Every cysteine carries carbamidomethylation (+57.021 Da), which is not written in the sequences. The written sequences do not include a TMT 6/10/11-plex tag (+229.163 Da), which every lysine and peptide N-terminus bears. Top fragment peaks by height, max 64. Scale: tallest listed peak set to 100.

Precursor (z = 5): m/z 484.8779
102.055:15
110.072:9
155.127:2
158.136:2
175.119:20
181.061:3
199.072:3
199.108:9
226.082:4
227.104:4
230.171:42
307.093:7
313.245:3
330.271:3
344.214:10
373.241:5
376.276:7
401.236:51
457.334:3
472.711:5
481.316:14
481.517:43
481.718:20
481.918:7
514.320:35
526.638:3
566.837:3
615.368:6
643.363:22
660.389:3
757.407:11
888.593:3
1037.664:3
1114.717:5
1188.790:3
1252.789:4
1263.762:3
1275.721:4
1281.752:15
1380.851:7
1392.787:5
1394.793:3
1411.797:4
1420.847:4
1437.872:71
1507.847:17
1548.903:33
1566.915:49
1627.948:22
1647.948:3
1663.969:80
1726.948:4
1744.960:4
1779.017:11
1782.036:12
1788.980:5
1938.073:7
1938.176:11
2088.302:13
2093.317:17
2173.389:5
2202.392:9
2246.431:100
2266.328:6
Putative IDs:
- NGLENPEGGAHKKPER | 99%
Elemental formula: C96[13C]12H177N28[15N]3O31
Precursor mass error: -0.4 ppm
Bonds covered: 10 of 15
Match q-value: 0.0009
Protein match: DNA-binding protein RFX5 (RFX5, P48382)
Neutral mass: 2419.353 Da
Stretches of unproven order: G9-A10, H11-E15
Matched peaks:
immonium E: 102.055
immonium H: 110.072
y1: 175.119
PE-CO internal: 199.108
PE internal: 227.104
cleaved tag: 230.171
b1: 344.214
a2: 373.241
b2: 401.236
b3: 514.320
a4: 615.368
b4: 643.363
b5: 757.407
y6: 1252.789
y8: 1380.851
y9-NH3: 1420.847
y9: 1437.872
y10-H2O: 1548.903
y10: 1566.915
y11: 1663.969

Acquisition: This sample is of Homo sapiens origin. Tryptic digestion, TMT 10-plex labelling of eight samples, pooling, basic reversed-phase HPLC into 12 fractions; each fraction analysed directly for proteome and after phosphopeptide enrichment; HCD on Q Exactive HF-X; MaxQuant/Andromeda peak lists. Sample conditions: strain: iPSC line with NKX2-1 GFP and SFTPC tdTomato reporters; material: iPSC-derived alveolar epithelial type 2 cells; genotype: doxycycline-inducible KRAS G12D in AAVS1; extract: whole proteome; tmt mix: doxycycline vs vehicle. The enzyme used for digestion was trypsin. Tandem mass spectra were obtained on Q Exactive HF-X. Fragments with a clear isotope pattern were recalculated as singly charged ions.